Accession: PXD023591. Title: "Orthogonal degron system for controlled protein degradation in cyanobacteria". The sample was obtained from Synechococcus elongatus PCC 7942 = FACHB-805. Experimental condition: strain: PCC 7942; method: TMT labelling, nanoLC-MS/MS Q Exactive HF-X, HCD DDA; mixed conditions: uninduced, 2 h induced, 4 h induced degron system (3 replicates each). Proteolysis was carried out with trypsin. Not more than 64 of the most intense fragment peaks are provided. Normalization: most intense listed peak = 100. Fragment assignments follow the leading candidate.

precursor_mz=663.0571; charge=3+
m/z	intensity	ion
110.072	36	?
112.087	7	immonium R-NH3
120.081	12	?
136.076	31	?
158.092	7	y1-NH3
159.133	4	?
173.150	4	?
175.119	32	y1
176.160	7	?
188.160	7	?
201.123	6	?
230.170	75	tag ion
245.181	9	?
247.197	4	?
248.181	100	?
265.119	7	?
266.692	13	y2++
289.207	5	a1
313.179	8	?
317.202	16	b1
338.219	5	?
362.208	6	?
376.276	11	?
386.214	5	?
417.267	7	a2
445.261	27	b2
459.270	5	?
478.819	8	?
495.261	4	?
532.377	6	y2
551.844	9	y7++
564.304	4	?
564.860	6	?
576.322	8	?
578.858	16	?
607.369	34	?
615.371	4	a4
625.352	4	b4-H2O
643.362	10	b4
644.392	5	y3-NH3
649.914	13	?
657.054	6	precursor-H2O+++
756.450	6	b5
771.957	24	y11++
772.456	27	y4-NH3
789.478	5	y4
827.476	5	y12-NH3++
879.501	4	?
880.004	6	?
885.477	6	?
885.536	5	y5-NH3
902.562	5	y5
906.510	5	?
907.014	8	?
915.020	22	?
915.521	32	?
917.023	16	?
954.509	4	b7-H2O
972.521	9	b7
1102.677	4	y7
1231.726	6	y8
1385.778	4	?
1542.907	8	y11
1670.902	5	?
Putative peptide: (tmt)-SQPTIESILQEK(tmt)R, very high
Elemental formula: C81[13C]8H153N21[15N]2O27; Precursor mass error: -1.0 ppm; Matched intensity: 42%; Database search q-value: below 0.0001; Organism: Synechococcus elongatus